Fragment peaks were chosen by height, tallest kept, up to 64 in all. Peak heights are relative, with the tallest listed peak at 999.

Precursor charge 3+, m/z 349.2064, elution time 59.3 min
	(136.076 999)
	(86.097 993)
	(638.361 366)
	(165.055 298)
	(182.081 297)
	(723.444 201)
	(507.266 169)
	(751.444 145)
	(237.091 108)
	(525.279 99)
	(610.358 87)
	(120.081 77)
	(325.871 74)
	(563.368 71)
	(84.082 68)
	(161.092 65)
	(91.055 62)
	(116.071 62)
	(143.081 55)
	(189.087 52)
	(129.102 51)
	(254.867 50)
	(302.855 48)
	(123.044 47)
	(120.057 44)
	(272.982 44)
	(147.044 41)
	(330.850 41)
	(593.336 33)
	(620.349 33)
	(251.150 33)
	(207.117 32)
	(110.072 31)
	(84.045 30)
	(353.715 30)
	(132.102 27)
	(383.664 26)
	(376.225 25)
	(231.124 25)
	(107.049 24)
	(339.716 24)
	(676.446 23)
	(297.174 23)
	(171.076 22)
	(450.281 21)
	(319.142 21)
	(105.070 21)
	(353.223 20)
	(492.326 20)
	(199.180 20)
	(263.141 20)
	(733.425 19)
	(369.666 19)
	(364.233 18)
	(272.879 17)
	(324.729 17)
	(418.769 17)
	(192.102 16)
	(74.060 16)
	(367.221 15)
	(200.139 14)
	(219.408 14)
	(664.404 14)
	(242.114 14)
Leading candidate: STAKHLLLY
Probability: 0.98
Mass error: +0.6 ppm
Matched intensity: 64%
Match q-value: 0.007
Protein: Nondiscriminating glutamyl-tRNA synthetase EARS2, mitochondrial (EARS2, Q5JPH6)
Location: 253-261
Identified fragments:
136.08	immonium Y
86.10	immonium L/I
638.36	b6
182.08	y1
507.27	b5-H2O
751.44	b7
525.28	b5
84.08	immonium K-NH3
161.09	a2
189.09	b2
620.35	b6-H2O
251.15	HL internal
110.07	immonium H
376.23	b7 2+
171.08	b2-H2O
450.28	AKHL internal
492.33	KHLL internal
263.14	b5 2+
364.23	HLL internal
74.06	immonium T
367.22	b7-H2O 2+
200.14	AK internal
242.11	b3-H2O

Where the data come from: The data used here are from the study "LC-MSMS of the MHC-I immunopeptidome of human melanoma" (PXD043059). The sample was obtained from Homo sapiens. Sample conditions: extract: MHC class I immunoprecipitated peptides. Protease treatment was omitted before the peptides were measured. The instrument used was orbitrap.